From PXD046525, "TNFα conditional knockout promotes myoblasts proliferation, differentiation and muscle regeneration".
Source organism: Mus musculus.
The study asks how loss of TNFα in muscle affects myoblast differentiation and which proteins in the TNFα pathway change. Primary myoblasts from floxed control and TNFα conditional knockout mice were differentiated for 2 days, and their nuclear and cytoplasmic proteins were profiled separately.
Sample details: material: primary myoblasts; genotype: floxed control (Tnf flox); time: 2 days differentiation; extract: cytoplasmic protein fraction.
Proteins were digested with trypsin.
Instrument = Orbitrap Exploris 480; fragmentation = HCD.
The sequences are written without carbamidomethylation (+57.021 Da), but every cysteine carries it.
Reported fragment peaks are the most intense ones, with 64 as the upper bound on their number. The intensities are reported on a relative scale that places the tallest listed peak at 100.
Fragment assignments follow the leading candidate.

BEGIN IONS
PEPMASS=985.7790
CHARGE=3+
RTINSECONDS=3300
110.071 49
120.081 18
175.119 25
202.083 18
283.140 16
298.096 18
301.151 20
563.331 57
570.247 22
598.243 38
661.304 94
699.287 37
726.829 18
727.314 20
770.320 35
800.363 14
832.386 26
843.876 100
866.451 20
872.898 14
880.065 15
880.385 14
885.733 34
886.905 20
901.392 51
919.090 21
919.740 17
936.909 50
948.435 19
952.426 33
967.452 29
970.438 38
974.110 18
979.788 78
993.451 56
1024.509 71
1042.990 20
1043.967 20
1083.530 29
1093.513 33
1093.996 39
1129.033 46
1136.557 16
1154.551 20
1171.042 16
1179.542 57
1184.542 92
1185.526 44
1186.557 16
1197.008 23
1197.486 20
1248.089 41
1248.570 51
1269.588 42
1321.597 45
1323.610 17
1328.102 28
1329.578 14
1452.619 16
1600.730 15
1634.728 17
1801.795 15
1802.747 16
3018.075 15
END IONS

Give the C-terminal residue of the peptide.
That is arginine (R).

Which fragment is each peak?
- 110.071: imm(H)
- 120.081: imm(F)
- 175.119: y_1
- 202.083: b_2
- 283.140: b_3-H2O
- 298.096: internal CH
- 301.151: b_3
- 563.331: y_4
- 570.247: a_5
- 598.243: b_5
- 661.304: y_11 2+
- 699.287: b_6
- 726.829: y_12 2+
- 770.320: b_7
- 800.363: y_13 2+
- 843.876: y_14 2+
- 866.451: y_7
- 885.733: y_23 3+
- 901.392: y_15 2+
- 936.909: y_16 2+
- 952.426: b_9-H2O
- 970.438: b_9
- 979.788: prec-H2O 3+
- 993.451: y_17 2+
- 1024.509: y_9
- 1042.990: y_18 2+
- 1083.530: b_10
- 1093.513: y_19 2+
- 1129.033: y_20 2+
- 1136.557: b_11-H2O
- 1154.551: b_11
- 1171.042: y_21-NH3 2+
- 1179.542: y_21 2+
- 1184.542: y_10
- 1197.008: b_22 2+
- 1248.089: y_22 2+
- 1269.588: b_12
- 1321.597: y_11
- 1328.102: y_23 2+
- 1452.619: y_12
- 1634.728: b_15
- 1801.795: y_15

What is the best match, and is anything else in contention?
NSVCHTATVIAN[Deamidated]SFMHCGTTSDQFLR
Match confidence: 99%